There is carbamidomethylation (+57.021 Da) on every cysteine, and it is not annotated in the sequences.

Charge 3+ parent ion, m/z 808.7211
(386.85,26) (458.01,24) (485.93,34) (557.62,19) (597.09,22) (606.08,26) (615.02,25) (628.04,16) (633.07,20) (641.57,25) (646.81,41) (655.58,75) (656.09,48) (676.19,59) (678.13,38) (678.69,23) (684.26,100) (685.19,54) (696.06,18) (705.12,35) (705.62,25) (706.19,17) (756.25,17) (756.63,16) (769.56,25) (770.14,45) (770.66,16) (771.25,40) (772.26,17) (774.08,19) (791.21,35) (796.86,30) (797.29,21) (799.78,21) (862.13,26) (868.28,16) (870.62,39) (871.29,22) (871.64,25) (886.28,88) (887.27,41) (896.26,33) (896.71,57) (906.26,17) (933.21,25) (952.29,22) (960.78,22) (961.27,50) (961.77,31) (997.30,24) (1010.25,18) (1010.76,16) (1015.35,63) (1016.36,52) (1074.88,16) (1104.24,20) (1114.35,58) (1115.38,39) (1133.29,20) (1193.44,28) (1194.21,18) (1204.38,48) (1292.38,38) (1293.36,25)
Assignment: EM[+15.9949]QVEPAHCLVVEDSPAGVAAAK (confidence 0.99)
Explained intensity: 50%; Backbone bonds with an ion: 10 of 22; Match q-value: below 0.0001; Order taken from the database: E1-M2, P6-L10, P16-K23
Assigned peaks:
- 557.62: y12 2+
- 606.08: b10 2+
- 615.02: b5-H2O
- 633.07: b5
- 646.81: b11-H2O 2+
- 655.58: b11 2+
- 684.26: y8
- 685.19: y8 isotope
- 705.12: b12 2+
- 770.14: b13 2+
- 771.25: y9
- 772.26: y9 isotope
- 868.28: y10-H2O
- 870.62: b15 2+
- 886.28: y10
- 887.27: y10 isotope
- 896.71: y18 2+
- 961.27: y19 2+
- 997.30: y11-H2O
- 1010.25: y20 2+
- 1015.35: y11
- 1074.88: y21 2+
- 1114.35: y12
- 1115.38: y12 isotope
- 1193.44: b10-H2O

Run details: The material is from Rhizobium cf. leguminosarum. Sample conditions: material: whole cell lysate; treatment: sulfoquinovose. Proteins were proteolysed with trypsin. Spectra were recorded on LTQ Orbitrap Elite using CID fragmentation. Expect fragment mass errors of up to 0.5 m/z.